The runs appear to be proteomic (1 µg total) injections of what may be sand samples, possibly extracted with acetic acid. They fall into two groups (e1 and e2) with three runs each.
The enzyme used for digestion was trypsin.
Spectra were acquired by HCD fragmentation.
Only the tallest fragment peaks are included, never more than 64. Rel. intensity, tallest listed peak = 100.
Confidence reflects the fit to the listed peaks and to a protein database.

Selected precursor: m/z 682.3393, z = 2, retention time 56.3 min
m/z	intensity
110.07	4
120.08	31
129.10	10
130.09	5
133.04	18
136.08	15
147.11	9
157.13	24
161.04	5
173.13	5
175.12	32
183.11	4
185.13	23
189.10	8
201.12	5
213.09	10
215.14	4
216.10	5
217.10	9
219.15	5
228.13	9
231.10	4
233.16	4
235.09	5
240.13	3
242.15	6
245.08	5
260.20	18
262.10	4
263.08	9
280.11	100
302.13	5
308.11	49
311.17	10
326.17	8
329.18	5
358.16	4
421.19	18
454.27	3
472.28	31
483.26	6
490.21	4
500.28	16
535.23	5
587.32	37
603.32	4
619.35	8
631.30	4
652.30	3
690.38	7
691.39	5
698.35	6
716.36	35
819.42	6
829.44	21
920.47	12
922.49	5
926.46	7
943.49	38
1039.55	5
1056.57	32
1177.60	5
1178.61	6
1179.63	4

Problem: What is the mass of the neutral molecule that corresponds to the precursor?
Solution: 1362.664 Da [(m/z − 1.00728) × 2].

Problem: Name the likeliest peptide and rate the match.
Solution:
* C(cam)FLNLESPIDR | 99%

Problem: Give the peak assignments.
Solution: y1 +R 175.12, y4 +PID 500.28, y5 +S 587.32, y6 +E 716.36, y7 +L 829.44, y8 +N 943.49, y9 +L 1056.57, b2 +C(cam)F 308.11, b3 +L 421.19, b4 +N 535.23, y4-NH3 483.26, y6-H2O 698.35, y8-NH3 926.46, y9-NH3 1039.55, b5-NH3 631.30, a1 133.04, a2 280.11, internal LN 228.13, internal PID 326.17, immonium F 120.08
Probably co-isolated: LAGSLTEAFPDLK (2+, m/z 681.37): y1 147.11, b2 185.13, b3 242.15, y2 260.20, b4 329.18, y4 472.28, y5 619.35, y7 819.42, y8 920.47, y11 1177.60